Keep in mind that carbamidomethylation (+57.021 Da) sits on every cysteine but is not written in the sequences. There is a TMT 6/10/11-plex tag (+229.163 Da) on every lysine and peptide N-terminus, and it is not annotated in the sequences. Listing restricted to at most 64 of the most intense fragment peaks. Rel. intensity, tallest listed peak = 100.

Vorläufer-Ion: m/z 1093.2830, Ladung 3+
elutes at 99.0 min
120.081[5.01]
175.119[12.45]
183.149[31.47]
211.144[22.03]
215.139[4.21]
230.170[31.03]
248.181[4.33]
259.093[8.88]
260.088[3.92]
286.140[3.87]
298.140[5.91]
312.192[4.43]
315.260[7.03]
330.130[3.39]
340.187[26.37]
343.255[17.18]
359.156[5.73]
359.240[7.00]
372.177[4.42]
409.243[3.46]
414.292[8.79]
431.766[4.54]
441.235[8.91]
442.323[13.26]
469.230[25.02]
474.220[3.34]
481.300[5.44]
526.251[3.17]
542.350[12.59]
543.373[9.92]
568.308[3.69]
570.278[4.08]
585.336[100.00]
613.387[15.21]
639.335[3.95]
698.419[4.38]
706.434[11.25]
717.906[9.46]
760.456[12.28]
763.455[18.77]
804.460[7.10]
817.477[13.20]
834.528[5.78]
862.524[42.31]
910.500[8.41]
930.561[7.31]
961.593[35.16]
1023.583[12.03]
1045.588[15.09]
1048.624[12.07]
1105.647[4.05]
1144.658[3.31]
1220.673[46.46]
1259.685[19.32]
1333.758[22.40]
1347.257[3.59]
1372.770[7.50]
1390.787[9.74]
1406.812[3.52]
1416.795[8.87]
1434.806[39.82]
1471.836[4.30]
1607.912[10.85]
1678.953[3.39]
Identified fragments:
175.119  y1
359.240  y3
585.336  y5
910.500  y8
1607.912  y12
804.460  y12++
1678.953  y13
343.255  b1
414.292  b2
542.350  b3
613.387  b4
760.456  b5
817.477  b6
930.561  b7
1045.588  b8
1144.658  b9
1259.685  b10
1372.770  b11
1471.836  b12
1347.257  b21++
568.308  y5-NH3
315.260  a1
286.140  internal-GLD
298.140  internal-PEA
330.130  internal-DVD
698.419  internal-PWGK
120.081  immonium F
230.170  whole tag
Ranked matches:
- LAQAFGLDVDLVQAPWGKPLDPEAIR (very strong)
Chemical formula: C146[13C]8H243N35[15N]2O41 | Mass error: -0.1 ppm | Intensity explained: 42% | Backbone bonds with an ion: 18 of 25 | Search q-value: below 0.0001 | Precursor neutral mass: 3276.827 Da | Order taken from the database: P15-K18, P19-D21, P22-E23, A24-I25

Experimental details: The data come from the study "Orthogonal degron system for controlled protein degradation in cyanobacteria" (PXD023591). Organism: Synechococcus elongatus PCC 7942 = FACHB-805. The study installs and optimizes an orthogonal degron system for inducible, controlled protein degradation in the cyanobacterium Synechococcus elongatus PCC 7942. Proteome-wide effects were assessed by TMT-labelled quantitative proteomics comparing uninduced cultures with cultures induced for 2 h and 4 h, three replicates each, all multiplexed in one run. The sample: strain: PCC 7942; method: TMT labelling, nanoLC-MS/MS Q Exactive HF-X, HCD DDA; mixed conditions: uninduced, 2 h induced, 4 h induced degron system (3 replicates each). Protease for the digest: trypsin.